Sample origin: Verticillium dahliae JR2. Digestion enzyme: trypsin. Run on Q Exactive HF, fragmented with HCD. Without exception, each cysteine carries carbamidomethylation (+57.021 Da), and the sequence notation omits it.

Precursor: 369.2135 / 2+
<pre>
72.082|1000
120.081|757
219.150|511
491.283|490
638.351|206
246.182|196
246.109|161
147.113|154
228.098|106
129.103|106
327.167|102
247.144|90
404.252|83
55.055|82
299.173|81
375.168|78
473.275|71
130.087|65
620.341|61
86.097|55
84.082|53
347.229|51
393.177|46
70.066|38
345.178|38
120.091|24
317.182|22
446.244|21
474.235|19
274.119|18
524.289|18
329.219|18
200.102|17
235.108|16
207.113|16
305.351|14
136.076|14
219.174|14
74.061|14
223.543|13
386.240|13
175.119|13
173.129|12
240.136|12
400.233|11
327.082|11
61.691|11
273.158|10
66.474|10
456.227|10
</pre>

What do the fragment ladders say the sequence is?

Precursor neutral mass is 736.412 Da (m/z 369.2135, charge state 2+).

The y ions, taken from the C-terminus, build up from water plus a proton (19.018):
y1 147.113: +128.095 = K
y2 246.182: +99.069 = V
y3 347.229: +101.047 = T
y4 404.252: +57.023 = G
y5 491.283: +87.031 = S
y6 638.351: +147.068 = F
Whole peptide (MH+) minus the last y ion: 99.07 = V

Sequence matched: VFSGTVK (theoretical mass 736.412 Da).

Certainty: very strong
Labelled peaks: y1 147.113; y2 246.182; y3 347.229; y4 404.252; y5 491.283; y6 638.351; b2 247.144; y1-H2O 129.103; y1-NH3 130.087; y3-H2O 329.219; y4-H2O 386.240; y5-H2O 473.275; y6-H2O 620.341; b5-H2O 474.235; a2 219.150; internal-FS-CO 207.113; internal-SGT-H2O 228.098; internal-FS 235.108; internal-SGT 246.109; internal-SGTV 345.178; internal-FSGT 393.177; imm(V) 72.082; imm(T) 74.061; imm(K-NH3) 84.082; imm(F) 120.081